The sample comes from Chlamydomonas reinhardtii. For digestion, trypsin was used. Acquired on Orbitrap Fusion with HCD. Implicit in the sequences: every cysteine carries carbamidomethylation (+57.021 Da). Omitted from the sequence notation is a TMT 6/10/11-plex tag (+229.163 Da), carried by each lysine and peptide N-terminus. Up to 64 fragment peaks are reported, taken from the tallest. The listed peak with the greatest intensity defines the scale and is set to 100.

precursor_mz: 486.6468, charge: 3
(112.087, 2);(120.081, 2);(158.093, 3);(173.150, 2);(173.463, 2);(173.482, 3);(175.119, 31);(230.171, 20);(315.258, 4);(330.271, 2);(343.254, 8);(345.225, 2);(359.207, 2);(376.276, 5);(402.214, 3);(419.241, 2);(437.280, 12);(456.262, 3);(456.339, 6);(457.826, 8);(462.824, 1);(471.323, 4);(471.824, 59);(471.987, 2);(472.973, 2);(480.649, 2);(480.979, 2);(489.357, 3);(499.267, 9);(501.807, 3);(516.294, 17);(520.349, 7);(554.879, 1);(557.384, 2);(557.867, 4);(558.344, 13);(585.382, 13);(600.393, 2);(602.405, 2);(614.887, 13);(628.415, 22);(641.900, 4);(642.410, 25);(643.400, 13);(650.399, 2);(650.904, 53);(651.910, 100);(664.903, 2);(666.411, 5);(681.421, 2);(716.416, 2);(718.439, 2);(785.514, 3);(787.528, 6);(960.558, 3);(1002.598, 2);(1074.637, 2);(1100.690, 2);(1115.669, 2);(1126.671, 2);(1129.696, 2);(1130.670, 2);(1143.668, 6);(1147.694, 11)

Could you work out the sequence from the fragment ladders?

Precursor m/z 486.6468 at 3+ works out to 1456.919 Da neutral mass.

y-ion series, C-terminus onward, starting at 19.018 (water plus a proton):
y1 175.119: +156.101 = R
y3 419.241: +244.122 = a gap that could be F + P, or L/I + M
y4 516.294: +97.053 = P
y6 1002.598: +486.304 = a gap that could be E + K(+229.16)
y7 1115.669: +113.071 = L/I
End of the y ladder to MH+: 342.26 = L/I with the terminal +229.16

The b ions, taken from the N-terminus, build up from a proton (1.007):
b1 343.254: +342.247 = L/I with the terminal +229.16
b2 456.339: +113.085 = L/I
b3 585.382: +129.043 = E

Given the precursor mass, the b ion at 585.382 and the y ion at 516.294 break bonds that are 357.26 apart: K(+229.16)

Putting the steps together: LLEKP{244.122}R. This is not a full sequence. L stands for leucine or isoleucine, which have the same mass.

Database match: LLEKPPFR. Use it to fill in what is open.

244.122 = PF (calculated 244.121)
Its calculated mass is 1456.917 Da, and the precursor gives 1456.919.

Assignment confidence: 99%
Explained peaks:
175.119	y1 +R
419.241	y3 +PF
516.294	y4 +P
437.280	y5++ +K
1002.598	y6 +E
1115.669	y7 +L
558.344	y7++
343.254	b1 +L
456.339	b2 +L
585.382	b3 +E
471.824	b4++ +K
520.349	b5++ +P
642.410	b7++ +PF
158.093	y1-NH3
402.214	y3-NH3
499.267	y4-NH3
462.824	b4-H2O++
315.258	a1
557.384	a3
480.649	precursor-H2O+++
600.393	int LEK
112.087	immonium R-NH3
120.081	immonium F
230.171	tag ion
480.979	precursor-H2O+++ 13C